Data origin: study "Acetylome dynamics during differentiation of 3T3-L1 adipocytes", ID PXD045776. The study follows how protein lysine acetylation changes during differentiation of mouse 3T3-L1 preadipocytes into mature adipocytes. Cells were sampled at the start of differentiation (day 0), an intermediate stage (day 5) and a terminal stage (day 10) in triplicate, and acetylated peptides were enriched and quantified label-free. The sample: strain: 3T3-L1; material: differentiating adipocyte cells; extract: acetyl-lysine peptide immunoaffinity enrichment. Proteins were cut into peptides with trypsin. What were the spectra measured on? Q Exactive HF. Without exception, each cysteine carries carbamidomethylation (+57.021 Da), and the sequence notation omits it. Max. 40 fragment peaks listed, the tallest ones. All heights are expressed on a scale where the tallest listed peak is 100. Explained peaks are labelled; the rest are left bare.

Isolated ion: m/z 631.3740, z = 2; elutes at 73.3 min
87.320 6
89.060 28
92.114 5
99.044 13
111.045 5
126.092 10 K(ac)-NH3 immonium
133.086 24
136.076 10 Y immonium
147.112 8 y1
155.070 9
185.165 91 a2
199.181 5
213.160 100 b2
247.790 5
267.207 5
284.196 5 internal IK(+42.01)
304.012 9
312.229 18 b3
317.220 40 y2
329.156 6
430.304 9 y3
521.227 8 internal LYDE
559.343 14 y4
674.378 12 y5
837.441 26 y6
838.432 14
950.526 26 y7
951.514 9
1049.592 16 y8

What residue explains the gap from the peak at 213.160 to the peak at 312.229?
The residue mass of valine (V) is 99.068, which matches the gap of 99.069.

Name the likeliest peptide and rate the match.
#1 VLVLYDEIK(+42.01)K: 95%

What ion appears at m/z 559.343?
The peak at m/z 559.343 is the ion y4, which here means the last 4 residues (EIKK), charge 1+.

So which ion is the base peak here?
m/z 213.160 corresponds to b2, i.e. the first 2 residues (VL), charge 1+.

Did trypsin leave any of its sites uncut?
The peptide contains none.